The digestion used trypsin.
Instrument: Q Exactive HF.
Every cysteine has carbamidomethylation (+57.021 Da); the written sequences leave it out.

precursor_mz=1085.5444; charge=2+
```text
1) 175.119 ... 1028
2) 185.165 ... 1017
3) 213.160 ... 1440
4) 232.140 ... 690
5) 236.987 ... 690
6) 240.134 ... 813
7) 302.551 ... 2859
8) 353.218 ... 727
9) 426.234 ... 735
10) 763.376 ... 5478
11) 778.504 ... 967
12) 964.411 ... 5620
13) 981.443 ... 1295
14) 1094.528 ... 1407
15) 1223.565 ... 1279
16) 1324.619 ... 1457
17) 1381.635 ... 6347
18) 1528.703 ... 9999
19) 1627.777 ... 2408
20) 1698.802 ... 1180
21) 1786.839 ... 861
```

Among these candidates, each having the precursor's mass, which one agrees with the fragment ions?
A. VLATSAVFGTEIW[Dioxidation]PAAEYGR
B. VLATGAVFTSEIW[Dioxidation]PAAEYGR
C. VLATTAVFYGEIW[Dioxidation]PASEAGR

VLATSAVFGTEIW[Dioxidation]PAAEYGR, listed as A.

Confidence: 90%
Explained peaks: 175.119 [y1]; 185.165 [a2]; 213.160 [b2]; 232.140 [y2]; 240.134 [PAA internal]; 763.376 [y7]; 964.411 [y8-NH3]; 981.443 [y8]; 1094.528 [y9]; 1223.565 [y10]; 1324.619 [y11]; 1381.635 [y12]; 1528.703 [y13]; 1627.777 [y14]; 1698.802 [y15]